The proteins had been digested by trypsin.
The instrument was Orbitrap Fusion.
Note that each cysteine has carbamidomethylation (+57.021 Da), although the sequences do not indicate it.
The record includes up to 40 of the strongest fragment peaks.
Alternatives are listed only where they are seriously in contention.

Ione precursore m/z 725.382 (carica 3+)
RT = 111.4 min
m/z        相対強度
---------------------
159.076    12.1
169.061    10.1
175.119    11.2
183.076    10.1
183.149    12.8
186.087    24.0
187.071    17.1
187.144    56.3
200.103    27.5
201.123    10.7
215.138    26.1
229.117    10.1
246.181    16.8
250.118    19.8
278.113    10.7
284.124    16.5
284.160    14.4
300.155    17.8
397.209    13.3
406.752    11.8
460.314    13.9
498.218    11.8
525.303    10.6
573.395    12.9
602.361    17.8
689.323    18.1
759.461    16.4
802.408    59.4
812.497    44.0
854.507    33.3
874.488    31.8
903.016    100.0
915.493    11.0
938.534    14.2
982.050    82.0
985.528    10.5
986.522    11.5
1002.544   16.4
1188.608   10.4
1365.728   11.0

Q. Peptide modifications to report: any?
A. No.

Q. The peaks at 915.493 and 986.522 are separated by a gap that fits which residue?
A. Gap of 71.029 observed, consistent with residue mass 71.037 for alanine (A).

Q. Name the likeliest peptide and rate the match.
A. NYKPADLLADAQDADLTIVK
P(correct): 0.99
Next best: nothing close

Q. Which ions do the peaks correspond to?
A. 246.181 = y2, 460.314 = y4, 573.395 = y5, 759.461 = y7, 874.488 = y8, 1002.544 = y9, 1188.608 = y11, 278.113 = b2, 689.323 = b6, 802.408 = b7, 915.493 = b8, 986.522 = b9, 250.118 = a2, 284.124 = internal-PAD, 300.155 = internal-ADL, 397.209 = internal-PADL

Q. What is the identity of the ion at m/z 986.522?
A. The m/z 986.522 peak is b9, meaning the first 9 residues (NYKPADLLA), charge 1+.